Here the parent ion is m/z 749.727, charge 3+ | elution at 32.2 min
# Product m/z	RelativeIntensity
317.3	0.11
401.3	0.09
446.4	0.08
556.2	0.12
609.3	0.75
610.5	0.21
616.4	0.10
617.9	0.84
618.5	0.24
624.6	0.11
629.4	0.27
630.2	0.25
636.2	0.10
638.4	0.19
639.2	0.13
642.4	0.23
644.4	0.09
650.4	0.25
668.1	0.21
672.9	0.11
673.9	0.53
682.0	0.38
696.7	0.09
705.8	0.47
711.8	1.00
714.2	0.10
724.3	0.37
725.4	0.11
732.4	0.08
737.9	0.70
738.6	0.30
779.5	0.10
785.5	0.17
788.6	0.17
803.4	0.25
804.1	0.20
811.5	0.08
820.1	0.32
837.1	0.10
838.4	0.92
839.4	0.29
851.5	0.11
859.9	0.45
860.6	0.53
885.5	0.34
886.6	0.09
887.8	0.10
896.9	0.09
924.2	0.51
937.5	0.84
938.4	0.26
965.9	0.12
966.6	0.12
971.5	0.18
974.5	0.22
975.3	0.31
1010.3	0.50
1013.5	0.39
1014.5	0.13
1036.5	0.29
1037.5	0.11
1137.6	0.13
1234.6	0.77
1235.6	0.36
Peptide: DLATKINEKPTVVNDYEAAR
Probability correct: 0.99
Other contenders: nothing close
Calculated mass: 2246.1543 Da | Intensity explained: 61% | Bonds covered: 14 of 19 | From protein: Multiprotein-bridging factor 1 (MBF1, O14467) | Location: 98-117 | Species: Saccharomyces cerevisiae | Measured neutral mass: 2246.159 Da
Assigned peaks: 317.3 is y3+; 609.3 is y5+; 724.3 is y6+; 838.4 is y7+; 937.5 is y8+; 1036.5 is y9+; 1137.6 is y10+; 1234.6 is y11+; 617.9 is y11++; 682.0 is y12++; 803.4 is y14++; 859.9 is y15++; 924.2 is y16++; 974.5 is y17++; 1010.3 is y18++; 673.9 is y18+++; 401.3 is b4+; 642.4 is b6+; 885.5 is b8+; 1013.5 is b9+; 705.8 is b13++; 820.1 is b15++; 725.4 is y6+ iso1; 839.4 is y7+ iso1; 886.6 is b8+ iso1; 938.4 is y8+ iso1; 1014.5 is b9+ iso1; 1037.5 is y9+ iso1; 1235.6 is y11+ iso1

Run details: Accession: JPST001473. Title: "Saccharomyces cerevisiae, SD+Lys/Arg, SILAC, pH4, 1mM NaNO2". The analysed material came from Saccharomyces cerevisiae. The study asks how nitrite-derived reactive nitrogen species impair yeast ethanol fermentation, focusing on tyrosine nitration of pyruvate decarboxylase Pdc1. For proteomics, a SILAC design was used: light-labelled untreated cells and heavy-labelled cells treated with 1 mM acidified nitrite for 1 h were mixed, separated by SDS-PAGE, and the gel slices were digested and analysed to find nitrated or aminotyrosine peptides. The sample: material: whole cells; medium: SD medium pH 4.0 with arginine and lysine; time: 1 h; extract: SDS-PAGE gel slice, trypsin digest; silac mix: light untreated control and heavy 1 mM NaNO2. Peptides were generated by digestion with trypsin. The fragmentation method was CID, and the measurements were made on LTQ Orbitrap. Fragments were measured at unit resolution, so match them within 0.5 m/z.